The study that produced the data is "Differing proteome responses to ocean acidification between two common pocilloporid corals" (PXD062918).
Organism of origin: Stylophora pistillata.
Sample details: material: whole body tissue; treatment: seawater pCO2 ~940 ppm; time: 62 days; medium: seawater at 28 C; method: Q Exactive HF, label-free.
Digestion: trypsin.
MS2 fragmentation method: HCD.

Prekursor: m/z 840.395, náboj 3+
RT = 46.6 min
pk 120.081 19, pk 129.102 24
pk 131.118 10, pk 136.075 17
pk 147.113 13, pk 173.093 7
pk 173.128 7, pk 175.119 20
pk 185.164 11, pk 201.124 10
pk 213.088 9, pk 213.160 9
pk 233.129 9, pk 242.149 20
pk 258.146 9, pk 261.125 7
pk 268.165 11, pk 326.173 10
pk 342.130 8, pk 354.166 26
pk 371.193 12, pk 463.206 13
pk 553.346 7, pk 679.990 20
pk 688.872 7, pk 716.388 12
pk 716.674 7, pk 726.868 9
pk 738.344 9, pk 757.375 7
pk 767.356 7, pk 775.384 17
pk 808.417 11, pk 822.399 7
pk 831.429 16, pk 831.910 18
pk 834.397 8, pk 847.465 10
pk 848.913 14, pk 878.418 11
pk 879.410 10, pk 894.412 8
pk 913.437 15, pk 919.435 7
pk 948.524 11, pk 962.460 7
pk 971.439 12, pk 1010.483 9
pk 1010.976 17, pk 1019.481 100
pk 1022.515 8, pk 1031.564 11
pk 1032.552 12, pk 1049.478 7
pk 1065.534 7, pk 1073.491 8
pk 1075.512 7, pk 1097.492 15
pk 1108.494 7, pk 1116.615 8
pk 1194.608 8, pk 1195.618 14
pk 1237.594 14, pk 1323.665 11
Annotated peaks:
120.08: imm(F)
129.10: y1-H2O
147.11: y1
173.09: y3-NH3++
213.09: a2
326.17: a3
342.13: PDE internal
354.17: b3
371.19: ELQ internal
726.87: y12++
738.34: y6
775.38: y13++
834.40: parent-H2O+++
848.91: y14++
913.44: y15++
1010.48: y17-H2O++
1010.98: y17-NH3++
1019.48: y17++
Top hit: (-17.03)-QELQPDEFPDRSEVKNFDQSK
Match probability: 0.90
Modified residues: cyclisation to pyroglutamate on the N-terminus | Intensity explained: 40% | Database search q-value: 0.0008 | Protein: Thymosin beta-4 (tmsb4, A0A2B4SEM4) | Protein positions: 38-58 | Protein's organism: Stylophora pistillata | Precursor neutral mass: 2518.163 Da | Order taken from the database: Q1-L3, P5-D6, D10-K15, N16-S20